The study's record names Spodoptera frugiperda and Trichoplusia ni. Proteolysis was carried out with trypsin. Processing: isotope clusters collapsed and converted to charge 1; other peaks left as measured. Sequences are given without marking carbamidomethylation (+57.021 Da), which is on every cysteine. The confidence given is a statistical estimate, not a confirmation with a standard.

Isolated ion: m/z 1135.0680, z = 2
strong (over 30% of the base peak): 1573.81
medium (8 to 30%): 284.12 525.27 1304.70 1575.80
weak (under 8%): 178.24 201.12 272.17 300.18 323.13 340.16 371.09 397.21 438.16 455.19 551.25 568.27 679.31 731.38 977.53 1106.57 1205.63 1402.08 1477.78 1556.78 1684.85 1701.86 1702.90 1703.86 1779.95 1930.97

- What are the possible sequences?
  GNPADLQPGDVVEFVMLTNPR
How sure: confident, 98%
Could also be: none close

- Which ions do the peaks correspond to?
  272.17 [y2 +PR]; 731.38 [y6]; 977.53 [y8 +FV]; 1106.57 [y9 +E]; 1205.63 [y10 +V]; 1304.70 [y11 +V]; 1573.81 [y14 +PGD]; 1701.86 [y15 +Q]; 340.16 [b4]; 455.19 [b5 +D]; 568.27 [b6 +L]; 1556.78 [y14-NH3]; 1684.85 [y15-NH3]; 323.13 [b4-NH3]; 438.16 [b5-NH3]; 551.25 [b6-NH3]; 679.31 [b7-NH3]; 284.12 [int PAD]; 397.21 [int PADL]; 525.27 [int PADLQ]

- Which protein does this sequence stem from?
  Cold shock domain-containing protein E1 (LOC113501721, A0A7E5WEA3, Trichoplusia ni), residues 787 to 807.

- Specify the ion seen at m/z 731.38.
  You are looking at y6 at m/z 731.38, which corresponds to the last 6 residues (MLTNPR), charge 1+.

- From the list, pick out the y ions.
  y2, y6, y8, y9, y10, y11, y14 and y15.